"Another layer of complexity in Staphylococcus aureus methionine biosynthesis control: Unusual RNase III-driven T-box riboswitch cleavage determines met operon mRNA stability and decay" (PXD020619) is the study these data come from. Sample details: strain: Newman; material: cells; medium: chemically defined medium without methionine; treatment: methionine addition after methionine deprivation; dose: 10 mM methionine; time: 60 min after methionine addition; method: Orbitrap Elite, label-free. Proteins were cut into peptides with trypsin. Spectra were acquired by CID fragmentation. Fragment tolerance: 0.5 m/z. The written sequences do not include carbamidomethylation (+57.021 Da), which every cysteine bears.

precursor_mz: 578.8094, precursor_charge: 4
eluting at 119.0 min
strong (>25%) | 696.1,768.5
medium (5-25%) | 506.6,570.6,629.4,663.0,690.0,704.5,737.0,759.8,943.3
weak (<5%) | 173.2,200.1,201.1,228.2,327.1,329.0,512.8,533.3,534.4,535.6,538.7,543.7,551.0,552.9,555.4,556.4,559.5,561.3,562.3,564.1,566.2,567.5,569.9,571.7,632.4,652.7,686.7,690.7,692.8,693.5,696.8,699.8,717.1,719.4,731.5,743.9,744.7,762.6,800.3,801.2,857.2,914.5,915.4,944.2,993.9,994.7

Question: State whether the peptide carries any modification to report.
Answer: Negative.

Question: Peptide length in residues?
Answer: 20 residues.

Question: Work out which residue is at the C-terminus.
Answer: K, lysine.

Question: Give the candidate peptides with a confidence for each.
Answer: NIVTGDILDLHEVFEDNKIK
Assignment confidence: very high, 99%
Not ruled out: none found

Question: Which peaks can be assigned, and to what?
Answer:
200.1,a2+
228.2,b2+
561.3,y9++
663.0,y17+++
690.0,y18-H2O+++
696.1,y18+++
800.3,y13++
857.2,y14++
943.3,y16++

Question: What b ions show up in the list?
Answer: b2.

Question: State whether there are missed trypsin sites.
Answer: After K18; 1 in total.

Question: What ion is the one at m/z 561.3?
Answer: Assignment for m/z 561.3: y9++, i.e. the last 9 residues (EVFEDNKIK), charge 2+.